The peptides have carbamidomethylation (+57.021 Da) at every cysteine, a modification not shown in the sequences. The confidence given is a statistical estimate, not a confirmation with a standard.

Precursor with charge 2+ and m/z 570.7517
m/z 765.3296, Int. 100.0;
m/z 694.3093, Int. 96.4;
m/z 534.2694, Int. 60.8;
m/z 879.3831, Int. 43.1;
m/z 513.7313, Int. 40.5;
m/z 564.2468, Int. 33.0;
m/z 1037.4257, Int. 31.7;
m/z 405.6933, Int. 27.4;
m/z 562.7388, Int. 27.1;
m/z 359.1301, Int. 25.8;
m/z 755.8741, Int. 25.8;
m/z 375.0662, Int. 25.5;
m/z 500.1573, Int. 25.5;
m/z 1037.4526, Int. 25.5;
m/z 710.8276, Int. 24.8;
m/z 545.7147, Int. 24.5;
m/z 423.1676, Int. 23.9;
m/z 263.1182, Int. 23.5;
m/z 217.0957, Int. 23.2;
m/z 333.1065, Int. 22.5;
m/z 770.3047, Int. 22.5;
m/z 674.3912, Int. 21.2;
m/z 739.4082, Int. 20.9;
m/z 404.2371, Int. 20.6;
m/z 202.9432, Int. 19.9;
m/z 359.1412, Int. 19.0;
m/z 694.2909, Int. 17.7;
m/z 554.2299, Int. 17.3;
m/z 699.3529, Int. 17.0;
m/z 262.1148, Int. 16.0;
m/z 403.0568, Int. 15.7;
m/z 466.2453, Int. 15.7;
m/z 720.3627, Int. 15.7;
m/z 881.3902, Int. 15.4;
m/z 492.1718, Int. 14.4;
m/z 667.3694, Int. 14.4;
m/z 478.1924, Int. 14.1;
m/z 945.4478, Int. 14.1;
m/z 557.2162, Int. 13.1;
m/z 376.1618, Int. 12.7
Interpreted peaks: 534.2694 y6 | 694.3093 y7 +C | 765.3296 y8 +A | 879.3831 y9 +N | 513.7313 y10^2+ +F | 262.1148 b2 +NF | 376.1618 b3 +N | 359.1301 b3-17
Possible sequences:
1. NFNACMAGAGK (0.99)
Molecular formula: C46H73N15O15S2
Calculated mass: 1139.4852 Da
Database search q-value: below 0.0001
Neutral mass: 1139.489 Da
Order not shown by the fragments: M6-K11

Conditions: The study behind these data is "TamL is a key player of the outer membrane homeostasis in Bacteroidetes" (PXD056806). The sample analysed here came from Flavobacterium johnsoniae. Sample conditions: medium: CYE medium. The protein sample was treated with trypsin for digestion. Spectra from timsTOF Pro.